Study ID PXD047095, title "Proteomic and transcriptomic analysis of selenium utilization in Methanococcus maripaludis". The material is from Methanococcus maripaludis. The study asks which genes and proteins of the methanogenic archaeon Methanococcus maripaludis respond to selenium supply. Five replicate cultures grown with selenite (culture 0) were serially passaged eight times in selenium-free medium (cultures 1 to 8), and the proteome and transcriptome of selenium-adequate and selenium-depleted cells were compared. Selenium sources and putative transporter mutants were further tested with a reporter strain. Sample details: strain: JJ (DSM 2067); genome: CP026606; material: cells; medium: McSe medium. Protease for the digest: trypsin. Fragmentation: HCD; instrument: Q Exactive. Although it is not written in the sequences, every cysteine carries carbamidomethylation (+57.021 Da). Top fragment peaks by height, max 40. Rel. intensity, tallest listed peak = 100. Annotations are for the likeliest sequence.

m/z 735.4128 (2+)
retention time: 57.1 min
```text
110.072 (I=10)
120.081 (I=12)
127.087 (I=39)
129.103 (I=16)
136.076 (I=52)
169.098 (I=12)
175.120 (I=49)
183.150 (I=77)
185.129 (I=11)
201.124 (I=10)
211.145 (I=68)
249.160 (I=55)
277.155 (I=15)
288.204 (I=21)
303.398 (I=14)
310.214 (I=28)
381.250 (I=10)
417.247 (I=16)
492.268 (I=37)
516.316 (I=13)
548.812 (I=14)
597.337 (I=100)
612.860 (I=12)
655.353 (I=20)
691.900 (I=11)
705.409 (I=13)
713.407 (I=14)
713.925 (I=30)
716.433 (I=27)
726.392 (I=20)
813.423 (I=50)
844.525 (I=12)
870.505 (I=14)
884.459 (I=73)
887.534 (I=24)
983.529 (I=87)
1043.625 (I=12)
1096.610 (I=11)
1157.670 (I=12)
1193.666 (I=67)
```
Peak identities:
m/z 110.07: immonium H
m/z 136.08: immonium Y
m/z 175.12: y1
m/z 183.15: int(IP-CO)
m/z 211.15: int(IP)
m/z 249.16: a2
m/z 277.16: b2
m/z 288.20: y2
m/z 310.21: int(PIV)
m/z 381.25: int(PIVA)
m/z 492.27: y9++
m/z 548.81: y10++
m/z 597.34: y11++
m/z 655.35: y5
m/z 726.39: y6
m/z 813.42: y7
m/z 884.46: y8
m/z 983.53: y9
m/z 1096.61: y10
m/z 1193.67: y11
Peptide call: YIPIVASAHETIR
Estimated confidence: very high
Other candidates: none close
Modified residues: none; Chemical formula: C67H108N18O19; Calculated monoisotopic mass: 1468.8038 Da; Share of listed intensity explained: 73%; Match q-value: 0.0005; Protein's organism: Methanococcus maripaludis; Order not shown by the fragments: Y1-I2, H9-T11